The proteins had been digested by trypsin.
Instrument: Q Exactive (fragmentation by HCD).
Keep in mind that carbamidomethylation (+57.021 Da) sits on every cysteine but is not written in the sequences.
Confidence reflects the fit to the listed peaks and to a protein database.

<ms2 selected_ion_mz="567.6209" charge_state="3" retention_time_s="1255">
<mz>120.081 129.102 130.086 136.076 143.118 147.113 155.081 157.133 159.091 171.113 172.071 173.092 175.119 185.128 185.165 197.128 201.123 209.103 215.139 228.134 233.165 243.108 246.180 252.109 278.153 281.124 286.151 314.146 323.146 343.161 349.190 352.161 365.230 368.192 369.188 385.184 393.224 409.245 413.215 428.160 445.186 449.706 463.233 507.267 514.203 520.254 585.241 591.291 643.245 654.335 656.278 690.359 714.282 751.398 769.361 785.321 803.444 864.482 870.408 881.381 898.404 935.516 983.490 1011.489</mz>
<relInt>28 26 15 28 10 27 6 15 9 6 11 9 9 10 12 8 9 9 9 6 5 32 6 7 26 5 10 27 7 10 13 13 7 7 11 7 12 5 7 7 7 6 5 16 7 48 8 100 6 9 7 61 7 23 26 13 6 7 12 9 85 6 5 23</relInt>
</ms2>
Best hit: LAAHNFDEIVAGNAMK [99%]
Modifications: none; Share of listed intensity explained: 73%; Neutral mass: 1699.841 Da
Identified fragments: 147.11 [y1], 278.15 [y2], 349.19 [y3], 463.23 [y4], 520.25 [y5], 591.29 [y6], 690.36 [y7], 803.44 [y8], 185.13 [b2], 393.22 [b4], 507.27 [b5], 654.34 [b6], 769.36 [b7], 385.18 [b7++], 898.40 [b8], 449.71 [b8++], 1011.49 [b9], 129.10 [y1-H2O], 130.09 [y1-NH3], 881.38 [b8-NH3], 157.13 [a2], 365.23 [a4], 870.41 [a8], 983.49 [a9], 143.12 [internal VA-CO], 171.11 [internal VA], 172.07 [internal GN], 209.10 [internal AH], 228.13 [internal VAG], 243.11 [internal AGN], 252.11 [internal HN], 314.15 [internal AGNA], 323.15 [internal AHN], 514.20 [internal HNFD], 120.08 [imm F]